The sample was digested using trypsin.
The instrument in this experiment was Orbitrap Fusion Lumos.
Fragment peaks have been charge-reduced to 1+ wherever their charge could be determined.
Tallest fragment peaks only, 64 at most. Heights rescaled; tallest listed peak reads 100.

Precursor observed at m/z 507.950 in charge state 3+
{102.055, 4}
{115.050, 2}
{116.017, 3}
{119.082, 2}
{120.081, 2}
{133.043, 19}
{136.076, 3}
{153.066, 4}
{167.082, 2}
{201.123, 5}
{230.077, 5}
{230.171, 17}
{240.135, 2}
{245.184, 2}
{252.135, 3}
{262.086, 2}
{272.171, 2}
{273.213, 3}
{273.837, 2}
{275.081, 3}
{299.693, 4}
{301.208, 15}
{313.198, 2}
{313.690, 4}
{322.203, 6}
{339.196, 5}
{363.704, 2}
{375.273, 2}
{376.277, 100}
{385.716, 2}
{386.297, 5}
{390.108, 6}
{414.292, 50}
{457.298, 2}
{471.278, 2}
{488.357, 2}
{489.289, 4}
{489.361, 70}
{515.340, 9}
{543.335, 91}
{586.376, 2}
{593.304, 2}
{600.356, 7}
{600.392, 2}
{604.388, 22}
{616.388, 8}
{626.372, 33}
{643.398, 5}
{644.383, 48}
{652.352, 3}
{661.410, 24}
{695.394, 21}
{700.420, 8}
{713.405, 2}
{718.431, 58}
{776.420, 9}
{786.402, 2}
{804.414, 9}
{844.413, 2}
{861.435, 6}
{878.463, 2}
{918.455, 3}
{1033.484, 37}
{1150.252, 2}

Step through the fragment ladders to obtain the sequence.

Precursor m/z = 507.950, charge = 3+, neutral mass = 1520.828 Da.

The y series goes from the C-terminus, and its starting value is water plus a proton (19.018):
y1 376.277: +357.259 = K(+229.16)
y2 489.361: +113.084 = L/I
y3 604.388: +115.027 = D
y4 661.410: +57.022 = G
y5 718.431: +57.021 = G
y6 878.463: +160.032 = C(+57.02)
What remains between the final y ion and the whole peptide (MH+)? 643.37 = an open gap

b ladder from the N-terminus, baseline proton = 1.007:
b1 301.208: +300.201 = A with the terminal +229.16
b2 414.292: +113.084 = L/I
b3 543.335: +129.043 = E
b4 644.383: +101.048 = T
b5 804.414: +160.031 = C(+57.02)
b6 861.435: +57.021 = G
b7 918.455: +57.020 = G
b8 1033.484: +115.029 = D
From the last b ion to the whole peptide (MH+, less water): 470.34 = possibly K(+229.16) + L/I

Result: [+229.1629]-ALETC[+57.0215]GGDLK[+229.1629], 1520.827 Da (calculated). The mass differences alone cannot distinguish L from I.

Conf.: 99%
Fragment ions: 376.277 -> y1+ +K[+229.1629], 489.361 -> y2+ +L, 245.184 -> y2++, 604.388 -> y3+ +D, 661.410 -> y4+ +G, 718.431 -> y5+ +G, 878.463 -> y6+ +C[+57.0215], 301.208 -> b1+ +[+229.1629]-A, 414.292 -> b2+ +L, 543.335 -> b3+ +E, 644.383 -> b4+ +T, 804.414 -> b5+ +C[+57.0215], 861.435 -> b6+ +G, 918.455 -> b7+ +G, 1033.484 -> b8+ +D, 586.376 -> y3-H2O+, 643.398 -> y4-H2O+, 322.203 -> y4-H2O++, 700.420 -> y5-H2O+, 626.372 -> b4-H2O+, 786.402 -> b5-H2O+, 273.213 -> a1+, 386.297 -> a2+, 515.340 -> a3+, 616.388 -> a4+, 776.420 -> a5+, 115.050 -> int GG, 230.077 -> int GGD, 262.086 -> int TC[+57.0215], 275.081 -> int C[+57.0215]GG, 390.108 -> int C[+57.0215]GGD, 102.055 -> imm. E, 133.043 -> imm. C(cam), 230.171 -> tag ion